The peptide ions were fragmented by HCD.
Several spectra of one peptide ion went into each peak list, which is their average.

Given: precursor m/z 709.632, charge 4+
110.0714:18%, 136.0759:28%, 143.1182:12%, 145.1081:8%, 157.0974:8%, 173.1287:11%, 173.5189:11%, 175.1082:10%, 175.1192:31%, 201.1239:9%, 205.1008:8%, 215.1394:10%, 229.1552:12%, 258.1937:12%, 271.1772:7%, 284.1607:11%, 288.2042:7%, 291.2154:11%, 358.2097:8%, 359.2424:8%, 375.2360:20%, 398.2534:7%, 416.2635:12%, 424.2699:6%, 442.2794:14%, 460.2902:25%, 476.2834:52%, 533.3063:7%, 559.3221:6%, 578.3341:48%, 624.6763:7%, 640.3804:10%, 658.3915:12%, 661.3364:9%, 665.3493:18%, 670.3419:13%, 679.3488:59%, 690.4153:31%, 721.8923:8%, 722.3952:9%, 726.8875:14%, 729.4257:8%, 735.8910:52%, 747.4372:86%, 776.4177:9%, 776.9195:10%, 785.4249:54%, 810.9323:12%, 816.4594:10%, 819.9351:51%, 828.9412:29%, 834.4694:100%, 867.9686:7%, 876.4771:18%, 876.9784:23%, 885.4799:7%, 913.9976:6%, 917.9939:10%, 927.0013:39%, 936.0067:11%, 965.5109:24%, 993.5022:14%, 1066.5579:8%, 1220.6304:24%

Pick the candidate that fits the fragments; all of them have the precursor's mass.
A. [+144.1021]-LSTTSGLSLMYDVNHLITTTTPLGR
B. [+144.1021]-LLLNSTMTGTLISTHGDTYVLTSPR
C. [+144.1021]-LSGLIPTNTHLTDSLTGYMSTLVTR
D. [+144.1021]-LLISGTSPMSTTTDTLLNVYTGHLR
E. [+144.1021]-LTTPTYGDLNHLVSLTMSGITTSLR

Select E ([+144.1021]-LTTPTYGDLNHLVSLTMSGITTSLR).

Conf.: 99%
Annotated peaks: imm. H = 110.0714 | imm. Y = 136.0759 | whole tag = 145.1081 | int SL-28 = 173.1287 | y1 = 175.1192 | int SL = 201.1239 | int LT = 215.1394 | b1 = 258.1937 | y2-17 = 271.1772 | y2 = 288.2042 | y3-17 = 358.2097 | b2 = 359.2424 | y3 = 375.2360 | b3-18 = 442.2794 | b3 = 460.2902 | y4 = 476.2834 | y5-18 = 559.3221 | b5-18 = 640.3804 | b5 = 658.3915 | b11-18(2+) = 670.3419 | b11(2+) = 679.3488 | y6 = 690.4153 | b12-18(2+) = 726.8875 | y7-18 = 729.4257 | b12(2+) = 735.8910 | y7 = 747.4372 | b13-18(2+) = 776.4177 | b13-18(2+) 13C = 776.9195 | b13(2+) = 785.4249 | y8-18 = 816.4594 | b14-18(2+) = 819.9351 | b14(2+) = 828.9412 | y8 = 834.4694 | b15-18(2+) = 876.4771 | b15-18(2+) 13C = 876.9784 | b15(2+) = 885.4799 | b16-18(2+) = 927.0013 | b16(2+) = 936.0067 | y9 = 965.5109 | b8 = 993.5022 | y10 = 1066.5579 | b10 = 1220.6304